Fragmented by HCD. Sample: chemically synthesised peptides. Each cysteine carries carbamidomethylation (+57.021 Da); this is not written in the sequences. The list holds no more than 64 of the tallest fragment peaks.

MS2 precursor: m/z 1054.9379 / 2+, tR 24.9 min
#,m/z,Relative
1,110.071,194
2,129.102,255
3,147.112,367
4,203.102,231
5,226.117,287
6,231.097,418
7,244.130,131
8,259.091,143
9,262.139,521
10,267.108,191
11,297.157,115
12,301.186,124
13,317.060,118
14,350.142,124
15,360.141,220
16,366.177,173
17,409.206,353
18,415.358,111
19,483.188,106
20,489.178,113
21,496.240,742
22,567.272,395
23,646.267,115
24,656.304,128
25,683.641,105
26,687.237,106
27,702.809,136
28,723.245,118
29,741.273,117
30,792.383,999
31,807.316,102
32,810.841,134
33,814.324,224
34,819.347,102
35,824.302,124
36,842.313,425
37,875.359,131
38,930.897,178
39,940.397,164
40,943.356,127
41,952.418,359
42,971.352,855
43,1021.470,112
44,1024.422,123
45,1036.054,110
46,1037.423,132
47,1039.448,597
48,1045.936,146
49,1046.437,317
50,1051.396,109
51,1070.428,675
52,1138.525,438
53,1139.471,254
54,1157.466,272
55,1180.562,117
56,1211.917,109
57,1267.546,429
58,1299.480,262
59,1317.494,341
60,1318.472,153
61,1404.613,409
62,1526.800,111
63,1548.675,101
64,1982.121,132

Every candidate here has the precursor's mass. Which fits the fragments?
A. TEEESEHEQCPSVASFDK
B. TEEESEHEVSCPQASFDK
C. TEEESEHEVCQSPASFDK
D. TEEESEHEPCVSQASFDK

B; TEEESEHEVSCPQASFDK. How many b and y ions match? 17 for A, 23 for B, 19 for C and 17 for D.

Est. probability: 0.99
Fragment assignments: 147.112 is y1 | 262.139 is y2 | 409.206 is y3 | 496.240 is y4 | 567.272 is y5 | 792.383 is y7 | 952.418 is y8 | 1039.448 is y9 | 1138.525 is y10 | 1267.546 is y11 | 1404.613 is y12 | 702.809 is y12 2+ | 810.841 is y14 2+ | 875.359 is y15 2+ | 231.097 is b2 | 360.141 is b3 | 489.178 is b4 | 842.313 is b7 | 971.352 is b8 | 1070.428 is b9 | 1157.466 is b10 | 1317.494 is b11 | 807.316 is b14 2+ | 129.102 is y1-H2O | 244.130 is y2-H2O | 930.897 is y16-H2O 2+ | 687.237 is b6-H2O | 824.302 is b7-H2O | 1299.480 is b11-H2O | 203.102 is a2 | 814.324 is a7 | 943.356 is a8 | 1045.936 is prec-H2O 2+ | 1046.437 is prec-NH3 2+ | 226.117 is internal-PQ | 259.091 is internal-EE | 267.108 is internal-EH | 297.157 is internal-PQA | 366.177 is internal-HEV | 110.071 is immonium H